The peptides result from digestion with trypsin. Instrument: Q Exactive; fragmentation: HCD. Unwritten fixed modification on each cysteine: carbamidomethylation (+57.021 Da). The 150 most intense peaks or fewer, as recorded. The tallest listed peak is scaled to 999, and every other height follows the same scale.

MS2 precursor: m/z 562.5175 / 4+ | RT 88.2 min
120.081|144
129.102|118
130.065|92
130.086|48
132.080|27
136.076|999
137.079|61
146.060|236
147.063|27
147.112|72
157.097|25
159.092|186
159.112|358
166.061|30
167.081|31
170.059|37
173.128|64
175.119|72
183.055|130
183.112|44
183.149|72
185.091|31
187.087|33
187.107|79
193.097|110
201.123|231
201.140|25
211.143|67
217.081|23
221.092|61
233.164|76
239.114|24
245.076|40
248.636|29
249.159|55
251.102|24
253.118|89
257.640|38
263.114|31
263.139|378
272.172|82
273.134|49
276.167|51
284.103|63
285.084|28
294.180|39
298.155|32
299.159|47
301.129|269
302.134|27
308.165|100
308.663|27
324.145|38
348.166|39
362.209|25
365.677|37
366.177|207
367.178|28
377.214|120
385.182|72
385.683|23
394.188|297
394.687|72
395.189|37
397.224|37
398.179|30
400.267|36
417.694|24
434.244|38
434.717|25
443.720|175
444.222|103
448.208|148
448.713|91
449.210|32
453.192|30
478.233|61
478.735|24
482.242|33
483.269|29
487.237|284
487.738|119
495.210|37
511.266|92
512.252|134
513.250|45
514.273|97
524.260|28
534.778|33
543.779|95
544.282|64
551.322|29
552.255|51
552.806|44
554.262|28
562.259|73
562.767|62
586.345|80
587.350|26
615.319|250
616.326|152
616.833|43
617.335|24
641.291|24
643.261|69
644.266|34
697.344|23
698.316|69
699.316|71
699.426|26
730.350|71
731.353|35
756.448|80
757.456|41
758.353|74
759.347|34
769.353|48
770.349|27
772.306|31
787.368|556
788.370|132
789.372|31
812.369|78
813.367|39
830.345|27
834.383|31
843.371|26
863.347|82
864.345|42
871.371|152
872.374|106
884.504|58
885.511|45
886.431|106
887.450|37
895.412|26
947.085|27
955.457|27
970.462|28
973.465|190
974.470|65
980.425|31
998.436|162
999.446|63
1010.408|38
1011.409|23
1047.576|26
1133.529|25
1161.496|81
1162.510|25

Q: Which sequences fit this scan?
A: YHPLWDQ(+0.98)GYLSVGDTHTTR, probable

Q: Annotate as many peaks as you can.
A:
136.08 → Imm-Y
787.37 → y7
159.11 → internal SV-CO
394.19 → y7++
487.24 → y9++
301.13 → b2
615.32 → y5
201.12 → internal LS
973.47 → y9
159.09 → Imm-W
443.72 → y8++
998.44 → b8
616.33 → y5 M+1
512.25 → internal PLWD
788.37 → y7 M+1
377.21 → y3
487.74 → y9++ M+1
129.10 → internal VG-CO
193.10 → internal GY-CO
886.43 → y8
444.22 → y8++ M+1
308.17 → y5++
514.27 → y4
543.78 → y10++
511.27 → b4
1161.50 → b9
187.11 → internal SV
812.37 → b6
394.69 → y7++ M+1
385.18 → y7-H2O++
183.15 → internal PL-CO
175.12 → y1
730.35 → y6
698.32 → internal PLWDQ(+0.98)G
211.14 → internal PL
974.47 → y9 M+1
544.28 → y10++ M+1
173.13 → internal LS-CO
999.45 → b8 M+1
137.08 → Imm-Y M+1
478.23 → y9-H2O++
221.09 → internal GY
276.17 → y2
273.13 → a2
769.35 → y7-H2O
299.16 → y5-H2O++
183.11 → internal LS-H2O
245.08 → internal DQ(+0.98)
813.37 → b6 M+1
257.64 → y4++
365.68 → y6++
397.22 → internal PLW
395.19 → y7++ M+2
731.35 → y6 M+1
534.78 → y10-H2O++
980.43 → b8-H2O
789.37 → y7 M+2
398.18 → b3
248.64 → y4-H2O++
483.27 → a4
302.13 → b2 M+1
770.35 → y7-H2O M+1
308.66 → y5++ M+1
955.46 → y9-H2O
157.10 → internal VG
434.72 → y8-H2O++
239.11 → internal TH
617.34 → y5 M+2
478.74 → y9-H2O++ M+1
641.29 → internal PLWDQ(+0.98)
697.34 → b5
385.68 → y7-H2O++ M+1
217.08 → internal DT

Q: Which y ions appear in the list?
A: y1, y2, y3, y4, y5, y6, y7, y8, y9 and y10.

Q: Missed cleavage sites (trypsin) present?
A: Zero missed sites.